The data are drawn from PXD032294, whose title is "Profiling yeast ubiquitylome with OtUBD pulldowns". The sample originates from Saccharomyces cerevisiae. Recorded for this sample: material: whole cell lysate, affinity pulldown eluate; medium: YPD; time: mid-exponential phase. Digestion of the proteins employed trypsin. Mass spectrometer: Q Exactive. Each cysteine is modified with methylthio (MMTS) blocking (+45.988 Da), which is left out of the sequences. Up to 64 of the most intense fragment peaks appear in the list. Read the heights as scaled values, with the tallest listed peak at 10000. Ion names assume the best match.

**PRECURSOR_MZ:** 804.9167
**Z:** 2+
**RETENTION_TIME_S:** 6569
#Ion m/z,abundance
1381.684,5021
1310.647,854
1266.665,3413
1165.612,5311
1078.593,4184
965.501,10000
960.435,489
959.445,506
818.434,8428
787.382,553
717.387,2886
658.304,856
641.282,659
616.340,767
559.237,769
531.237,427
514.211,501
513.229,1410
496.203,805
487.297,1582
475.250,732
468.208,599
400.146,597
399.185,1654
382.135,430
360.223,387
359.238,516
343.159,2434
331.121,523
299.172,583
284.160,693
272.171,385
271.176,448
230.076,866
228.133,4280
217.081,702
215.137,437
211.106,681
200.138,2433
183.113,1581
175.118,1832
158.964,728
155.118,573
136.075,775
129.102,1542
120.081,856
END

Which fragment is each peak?
immonium F at 120.081; y(1)+ at 175.118; a(2)+ at 200.138; b(2)-NH3+ at 211.106; internal DT at 217.081; b(2)+ at 228.133; internal ND at 230.076; internal NDT at 331.121; b(3)+ at 343.159; y(3)+ at 359.238; y(4)+ at 487.297; b(5)-H2O+ at 513.229; b(5)-NH3+ at 514.211; b(5)+ at 531.237; y(5)+ at 616.340; y(6)+ at 717.387; y(7)+ at 818.434; y(8)+ at 965.501; y(9)+ at 1078.593; y(10)+ at 1165.612; y(11)+ at 1266.665; y(12)+ at 1381.684

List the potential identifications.
INDTSLFTTEQLAR, firm, 99%

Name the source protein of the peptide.
Conserved oligomeric Golgi complex subunit 8 (COG8, Q04632), residues 579 to 592.